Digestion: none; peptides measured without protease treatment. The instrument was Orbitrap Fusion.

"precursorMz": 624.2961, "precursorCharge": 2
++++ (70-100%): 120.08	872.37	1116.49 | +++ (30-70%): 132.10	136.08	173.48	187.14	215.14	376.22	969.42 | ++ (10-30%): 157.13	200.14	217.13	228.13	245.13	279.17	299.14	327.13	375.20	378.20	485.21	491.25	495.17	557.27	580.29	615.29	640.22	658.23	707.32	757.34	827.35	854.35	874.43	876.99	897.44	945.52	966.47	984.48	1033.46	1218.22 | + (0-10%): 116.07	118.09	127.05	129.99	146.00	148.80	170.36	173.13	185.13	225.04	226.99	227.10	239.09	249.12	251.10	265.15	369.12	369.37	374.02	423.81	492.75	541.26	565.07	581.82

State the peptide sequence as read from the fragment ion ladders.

Precursor (2+) at m/z 624.2961: neutral mass 1246.578 Da.

Starting from water plus a proton (19.018), the y series reads from the C-terminus:
y1 132.10: +113.08 = L/I
y2 279.17: +147.07 = F
y3 376.22: +97.05 = P
y4 491.25: +115.03 = D
y6 707.32: +216.07 = a mass that would fit D + T, or E + S
y8 1033.46: +326.14 = tentatively Y + Y
Last y ion to MH+: 214.12 = a mass that would fit L/I + T

Reading the b ions from the N-terminus, with a proton (1.007) as the start:
b2 215.14: +214.13 = a mass that would fit L/I + T
b3 378.20: +163.06 = Y
b4 541.26: +163.06 = Y
b6 757.34: +216.08 = a mass that would fit C + L/I, or D + T, or E + S
b7 872.37: +115.03 = D
b8 969.42: +97.05 = P
b9 1116.49: +147.07 = F
Last b ion to whole peptide (MH+, less water): 113.08 = L/I

That gives [gap 214.13]YY[gap 216.08]DPFL; these steps do not settle the rest. L is written for L/I.

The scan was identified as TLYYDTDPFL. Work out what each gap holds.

- TL: calculated 214.132, observed 214.13
- DT: calculated 216.075, observed 216.08
Whole peptide: calculated 1246.576 Da, measured 1246.578.

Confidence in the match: almost certain
Fragment matches: imm(F) (120.08); y1 (132.10); imm(Y) (136.08); a2 (187.14); b2 (215.14); int(PF-CO) (217.13); int(PF) (245.13); y2 (279.17); int(YY-CO) (299.14); int(YY) (327.13); y3 (376.22); b3 (378.20); y4 (491.25); int(YDTD) (495.17); b4 (541.26); p-H2O²⁺ (615.29); y6 (707.32); b6 (757.34); b7-H2O (854.35); b7 (872.37); b8 (969.42); y8 (1033.46); b9 (1116.49)